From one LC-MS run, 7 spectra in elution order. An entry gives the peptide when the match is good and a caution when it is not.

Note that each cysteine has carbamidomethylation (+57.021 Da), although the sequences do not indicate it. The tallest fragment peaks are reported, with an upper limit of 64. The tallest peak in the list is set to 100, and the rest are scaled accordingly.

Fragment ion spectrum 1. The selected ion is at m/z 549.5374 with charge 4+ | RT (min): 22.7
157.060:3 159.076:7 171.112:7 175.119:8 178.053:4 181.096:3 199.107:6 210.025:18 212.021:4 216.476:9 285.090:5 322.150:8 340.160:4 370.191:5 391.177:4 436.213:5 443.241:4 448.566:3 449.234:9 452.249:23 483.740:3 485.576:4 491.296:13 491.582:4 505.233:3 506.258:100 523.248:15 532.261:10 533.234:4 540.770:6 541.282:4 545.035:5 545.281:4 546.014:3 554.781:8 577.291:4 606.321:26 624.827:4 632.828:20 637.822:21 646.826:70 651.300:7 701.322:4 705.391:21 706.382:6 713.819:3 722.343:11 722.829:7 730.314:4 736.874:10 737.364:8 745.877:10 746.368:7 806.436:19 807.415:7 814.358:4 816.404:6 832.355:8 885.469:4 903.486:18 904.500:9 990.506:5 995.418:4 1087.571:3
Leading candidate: no reliable match
Part of the spectrum fits: SDSSRPAMYQSSSSR, 3+, precursor 549.25. Ions: y(1) (175.119); y(4) (436.213); y(5) (523.248); b(5) (533.234); b(7) (701.322); b(9) (995.418)

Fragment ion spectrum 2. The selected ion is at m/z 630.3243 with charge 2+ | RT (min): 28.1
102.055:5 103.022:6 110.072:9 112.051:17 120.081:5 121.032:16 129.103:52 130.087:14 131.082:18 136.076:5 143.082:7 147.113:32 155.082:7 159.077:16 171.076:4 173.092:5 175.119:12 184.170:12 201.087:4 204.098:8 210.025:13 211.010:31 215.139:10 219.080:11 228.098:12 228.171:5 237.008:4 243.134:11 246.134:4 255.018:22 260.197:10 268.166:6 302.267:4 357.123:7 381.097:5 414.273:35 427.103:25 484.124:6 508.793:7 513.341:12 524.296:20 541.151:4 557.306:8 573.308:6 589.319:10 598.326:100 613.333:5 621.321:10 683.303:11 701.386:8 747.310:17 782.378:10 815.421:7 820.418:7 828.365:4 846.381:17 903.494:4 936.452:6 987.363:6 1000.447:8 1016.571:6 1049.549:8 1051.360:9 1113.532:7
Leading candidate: EAAM[Oxidation]RGDVPGLK - 90%
Matched peaks: p-CH4SO(2+) (598.326); y(1)-H2O (129.103); y(4) (414.273); y(1) (147.113); b(7) (747.310); b(8) (846.381); y(1)-NH3 (130.087); y(5) (513.341); y(2) (260.197); p-H2O(2+) (621.321); b(8)-CH4SO (782.378); b(10) (1000.447); b(11) (1113.532); b(10)-CH4SO (936.452); int. PGL (268.166); a(2) (173.092); a(1) (102.055); b(8)-H2O (828.365); b(2) (201.087)

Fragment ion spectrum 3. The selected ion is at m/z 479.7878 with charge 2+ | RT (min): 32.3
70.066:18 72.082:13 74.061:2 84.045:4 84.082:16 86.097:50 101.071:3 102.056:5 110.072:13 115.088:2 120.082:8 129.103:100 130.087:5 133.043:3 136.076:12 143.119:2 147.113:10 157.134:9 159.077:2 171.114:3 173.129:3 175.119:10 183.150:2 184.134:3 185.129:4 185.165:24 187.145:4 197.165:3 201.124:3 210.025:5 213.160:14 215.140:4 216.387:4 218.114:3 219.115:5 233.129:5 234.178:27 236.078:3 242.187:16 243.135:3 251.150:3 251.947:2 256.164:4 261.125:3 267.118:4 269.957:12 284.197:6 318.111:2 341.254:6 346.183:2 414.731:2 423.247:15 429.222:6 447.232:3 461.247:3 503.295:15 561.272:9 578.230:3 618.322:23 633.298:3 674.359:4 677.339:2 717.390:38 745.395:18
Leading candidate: IKVDEAKR - 75%
Matched peaks: immonium L/I (86.097); y(6) (717.390); y(5) (618.322); immonium K-NH3 (84.082); b(2) (242.187); y(7)(2+) (423.247); y(4) (503.295); immonium V (72.082); y(1) (175.119); b(3) (341.254); immonium E (102.056); immonium E-H2O (84.045); y(7)-NH3(2+) (414.731)

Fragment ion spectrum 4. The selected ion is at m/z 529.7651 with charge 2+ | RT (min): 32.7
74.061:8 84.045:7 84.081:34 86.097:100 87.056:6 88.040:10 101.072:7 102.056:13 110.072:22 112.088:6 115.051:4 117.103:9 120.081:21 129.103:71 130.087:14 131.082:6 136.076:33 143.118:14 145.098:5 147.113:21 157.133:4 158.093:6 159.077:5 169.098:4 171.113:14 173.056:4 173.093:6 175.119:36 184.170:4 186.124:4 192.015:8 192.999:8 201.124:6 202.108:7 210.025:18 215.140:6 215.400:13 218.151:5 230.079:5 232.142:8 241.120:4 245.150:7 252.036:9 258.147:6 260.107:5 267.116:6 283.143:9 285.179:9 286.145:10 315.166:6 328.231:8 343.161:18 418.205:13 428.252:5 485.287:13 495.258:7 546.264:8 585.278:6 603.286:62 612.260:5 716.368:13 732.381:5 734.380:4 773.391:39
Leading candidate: DGLGGLQGDGR[Methyl] - 35%; or DGLGGLQGD[Methyl]GR - 35%
The doubt is over which residue is modified.
Matched peaks for the first candidate: immonium L/I (86.097); y(8) (773.391); b(4) (343.161); y(4) (418.205); y(7) (716.368); a(1) (88.040); y(5) (546.264); immonium Q (101.072); immonium Q-NH3 (84.045); b(6)-H2O (495.258); a(4) (315.166); a(3) (258.147); int. GDG (230.079); b(2) (173.056)

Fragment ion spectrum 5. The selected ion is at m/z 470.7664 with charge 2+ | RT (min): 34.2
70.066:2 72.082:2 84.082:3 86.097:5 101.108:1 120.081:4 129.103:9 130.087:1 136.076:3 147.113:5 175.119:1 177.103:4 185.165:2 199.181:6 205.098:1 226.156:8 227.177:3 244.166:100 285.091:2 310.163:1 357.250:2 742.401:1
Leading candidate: GFGAFSVKK - 50%
Matched peaks: y(1)-H2O (129.103); y(1) (147.113); immonium F (120.081); a(2) (177.103); immonium K-NH3 (84.082); immonium V (72.082); y(3)-NH3 (357.250); y(1)-NH3 (130.087); b(2) (205.098); immonium K (101.108)

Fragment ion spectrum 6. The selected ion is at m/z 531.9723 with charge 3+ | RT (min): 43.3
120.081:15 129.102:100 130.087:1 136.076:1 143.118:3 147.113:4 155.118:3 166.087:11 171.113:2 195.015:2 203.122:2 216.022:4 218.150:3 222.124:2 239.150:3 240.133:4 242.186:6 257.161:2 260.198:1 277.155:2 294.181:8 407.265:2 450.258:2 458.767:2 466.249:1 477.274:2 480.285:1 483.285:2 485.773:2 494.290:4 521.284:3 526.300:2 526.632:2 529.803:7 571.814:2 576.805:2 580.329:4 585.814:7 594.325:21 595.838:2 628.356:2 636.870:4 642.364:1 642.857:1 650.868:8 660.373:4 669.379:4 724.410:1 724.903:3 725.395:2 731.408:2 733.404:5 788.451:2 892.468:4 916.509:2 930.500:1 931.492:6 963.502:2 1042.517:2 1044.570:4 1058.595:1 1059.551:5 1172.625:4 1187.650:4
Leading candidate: MKTKLEEANK[Methyl]LFK - 55%
Matched peaks: y(1)-H2O (129.102); b(10)(2+) (594.325); immonium F (120.081); y(2) (294.181); b(11)(2+) (650.868); b(10)-NH3(2+) (585.814); b(8) (931.492); b(10) (1187.650); y(1) (147.113); p-NH3(3+)+i (526.632); p-NH3(3+) (526.300); y(3) (407.265); b(6) (731.408); y(2)-NH3 (277.155); y(1)-NH3 (130.087); b(8)(2+) (466.249)

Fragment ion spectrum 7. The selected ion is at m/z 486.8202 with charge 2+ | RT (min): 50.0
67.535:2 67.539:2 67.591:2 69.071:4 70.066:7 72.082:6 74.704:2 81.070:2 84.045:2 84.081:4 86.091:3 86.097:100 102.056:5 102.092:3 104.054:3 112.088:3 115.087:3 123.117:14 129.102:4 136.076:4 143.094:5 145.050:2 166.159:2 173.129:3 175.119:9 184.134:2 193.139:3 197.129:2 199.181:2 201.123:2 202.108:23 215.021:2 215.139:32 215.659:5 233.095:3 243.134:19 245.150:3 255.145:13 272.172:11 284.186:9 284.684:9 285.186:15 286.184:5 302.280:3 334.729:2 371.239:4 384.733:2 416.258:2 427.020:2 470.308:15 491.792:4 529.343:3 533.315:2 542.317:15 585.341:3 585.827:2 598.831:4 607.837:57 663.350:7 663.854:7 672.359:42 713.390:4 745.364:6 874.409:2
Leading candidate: TIRVSIKR - 30%
Matched peaks: immonium L/I (86.097); b(2) (215.139); b(4) (470.308); y(1) (175.119); immonium V (72.082); y(2)-NH3 (286.184); b(3) (371.239); immonium K-NH3 (84.081); immonium R-NH3 (112.088); b(2)-H2O (197.129)

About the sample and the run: Protein cleavage by trypsin. Data were collected with HCD fragmentation on Q Exactive HF-X.